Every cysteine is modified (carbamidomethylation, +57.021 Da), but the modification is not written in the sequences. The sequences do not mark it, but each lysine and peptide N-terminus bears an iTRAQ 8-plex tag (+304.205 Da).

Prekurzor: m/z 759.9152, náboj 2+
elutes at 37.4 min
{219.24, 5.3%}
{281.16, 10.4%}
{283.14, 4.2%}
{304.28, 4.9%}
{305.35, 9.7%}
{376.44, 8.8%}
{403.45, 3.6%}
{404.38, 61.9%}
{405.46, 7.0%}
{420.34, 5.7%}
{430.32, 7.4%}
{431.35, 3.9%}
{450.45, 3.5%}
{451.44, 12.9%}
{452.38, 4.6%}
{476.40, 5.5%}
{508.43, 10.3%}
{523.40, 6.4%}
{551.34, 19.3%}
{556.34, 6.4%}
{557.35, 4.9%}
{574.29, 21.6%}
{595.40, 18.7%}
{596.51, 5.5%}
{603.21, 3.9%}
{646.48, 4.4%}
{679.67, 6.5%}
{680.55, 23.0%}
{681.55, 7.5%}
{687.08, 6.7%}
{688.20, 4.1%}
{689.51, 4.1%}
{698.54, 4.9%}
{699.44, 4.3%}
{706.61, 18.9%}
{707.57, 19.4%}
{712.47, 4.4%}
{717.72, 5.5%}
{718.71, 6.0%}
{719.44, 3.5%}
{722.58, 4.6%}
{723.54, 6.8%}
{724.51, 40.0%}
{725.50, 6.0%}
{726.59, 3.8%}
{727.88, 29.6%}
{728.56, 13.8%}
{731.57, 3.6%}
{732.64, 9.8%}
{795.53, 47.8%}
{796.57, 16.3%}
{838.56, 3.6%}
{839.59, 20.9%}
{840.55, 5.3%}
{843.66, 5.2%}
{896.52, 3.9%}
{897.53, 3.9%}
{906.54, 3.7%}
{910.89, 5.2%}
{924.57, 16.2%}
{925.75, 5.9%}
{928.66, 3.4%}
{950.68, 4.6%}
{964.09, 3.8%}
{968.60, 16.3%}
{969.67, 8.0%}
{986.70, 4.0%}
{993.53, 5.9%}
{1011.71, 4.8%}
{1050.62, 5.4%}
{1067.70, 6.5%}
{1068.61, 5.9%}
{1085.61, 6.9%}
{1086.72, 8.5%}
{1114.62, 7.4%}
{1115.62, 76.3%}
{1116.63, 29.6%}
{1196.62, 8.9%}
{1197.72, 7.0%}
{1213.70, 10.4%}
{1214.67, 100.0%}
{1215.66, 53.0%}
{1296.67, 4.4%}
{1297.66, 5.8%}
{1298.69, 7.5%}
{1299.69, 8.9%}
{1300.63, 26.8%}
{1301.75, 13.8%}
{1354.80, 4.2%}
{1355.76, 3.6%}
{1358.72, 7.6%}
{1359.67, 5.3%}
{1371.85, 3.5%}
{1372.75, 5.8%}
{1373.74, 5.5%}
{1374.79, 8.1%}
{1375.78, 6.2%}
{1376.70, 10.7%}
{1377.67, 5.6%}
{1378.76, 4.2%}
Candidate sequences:
1. VFEDESGK (prob. 0.99)
Molecular formula: C53[13C]14H107N15[15N]2O22
Monoisotopic mass: 1517.8187 Da
Intensity explained: 46%
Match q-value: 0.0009
Marked peaks:
| m/z | ion |
|---|---|
| 451.44 | y1 |
| 508.43 | y2 |
| 595.40 | y3 |
| 724.51 | y4 |
| 839.59 | y5 |
| 420.34 | y5++ |
| 968.60 | y6 |
| 1115.62 | y7 |
| 404.38 | b1 |
| 551.34 | b2 |
| 680.55 | b3 |
| 795.53 | b4 |
| 924.57 | b5 |
| 1011.71 | b6 |
| 1068.61 | b7 |
| 707.57 | y4-NH3 |
| 906.54 | b5-H2O |
| 993.53 | b6-H2O |
| 1050.62 | b7-H2O |
| 376.44 | a1 |
| 523.40 | a2 |
| 896.52 | a5 |
| 405.46 | b1 isotope |
| 452.38 | y1 isotope |
| 596.51 | y3 isotope |
| 681.55 | b3 isotope |
| 725.50 | y4 isotope |
| 796.57 | b4 isotope |
| 840.55 | y5 isotope |
| 925.75 | b5 isotope |
| 969.67 | y6 isotope |
| 1116.63 | y7 isotope |

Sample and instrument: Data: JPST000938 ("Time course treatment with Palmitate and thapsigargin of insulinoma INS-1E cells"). The sample was prepared from Rattus rattus. Sample conditions: material: INS-1E insulinoma cells; strain: INS-1E. Enzyme: trypsin. Instrument: LTQ Orbitrap Velos (fragmentation by CID). Fragments were measured at unit resolution, so match them within 0.5 m/z.